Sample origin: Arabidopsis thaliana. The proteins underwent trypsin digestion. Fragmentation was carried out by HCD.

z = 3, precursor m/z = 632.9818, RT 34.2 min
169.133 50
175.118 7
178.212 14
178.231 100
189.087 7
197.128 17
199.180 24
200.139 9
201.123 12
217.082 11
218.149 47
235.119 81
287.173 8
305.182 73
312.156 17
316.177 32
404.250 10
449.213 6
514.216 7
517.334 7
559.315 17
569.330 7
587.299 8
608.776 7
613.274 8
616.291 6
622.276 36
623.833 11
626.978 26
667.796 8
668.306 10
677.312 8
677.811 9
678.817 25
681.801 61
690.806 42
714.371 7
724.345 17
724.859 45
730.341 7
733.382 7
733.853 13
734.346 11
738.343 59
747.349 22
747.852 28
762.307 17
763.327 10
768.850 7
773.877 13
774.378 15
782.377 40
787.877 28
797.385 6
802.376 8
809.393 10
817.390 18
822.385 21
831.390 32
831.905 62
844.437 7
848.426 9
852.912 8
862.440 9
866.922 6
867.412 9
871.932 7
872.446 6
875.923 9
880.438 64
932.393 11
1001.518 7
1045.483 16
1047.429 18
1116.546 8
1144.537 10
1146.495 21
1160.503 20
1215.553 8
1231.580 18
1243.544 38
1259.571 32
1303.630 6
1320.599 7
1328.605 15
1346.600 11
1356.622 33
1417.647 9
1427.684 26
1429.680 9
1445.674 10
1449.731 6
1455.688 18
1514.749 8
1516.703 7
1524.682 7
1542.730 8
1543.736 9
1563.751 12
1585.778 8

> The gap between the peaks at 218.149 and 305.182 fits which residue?
A residue mass of 87.032, that of serine (S), matches the observed gap of 87.033.

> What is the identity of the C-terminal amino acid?
Lysine, K.

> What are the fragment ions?
218.149 (y2), 305.182 (y3), 404.250 (y4), 517.334 (y5), 862.440 (y8), 559.315 (y10++), 623.833 (y11++), 724.859 (y13++), 1563.751 (y14), 782.377 (y14++), 831.905 (y15++), 880.438 (y16++), 587.299 (y16+++), 235.119 (b2), 449.213 (b4), 690.806 (b12++), 747.349 (b13++), 875.923 (b16++), 200.139 (y2-H2O), 201.123 (y2-NH3), 287.173 (y3-H2O), 844.437 (y8-H2O), 1001.518 (y9-NH3), 773.877 (y14-NH3++), 871.932 (y16-NH3++), 316.177 (b3-H2O), 762.307 (b7-H2O), 681.801 (b12-H2O++), 738.343 (b13-H2O++), 787.877 (b14-H2O++), 831.390 (b15-H2O++), 866.922 (b16-H2O++), 867.412 (b16-NH3++), 626.978 (prec-H2O+++), 169.133 (internal-PV-CO), 189.087 (internal-ES-CO), 197.128 (internal-PV), 217.082 (internal-ES), 312.156 (internal-PVD), 514.216 (internal-PVDSD), 747.852 (b13++ 13C), 774.378 (y14-NH3++ 13C)

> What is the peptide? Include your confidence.
HPVDSDEVRESELVSAK, 99%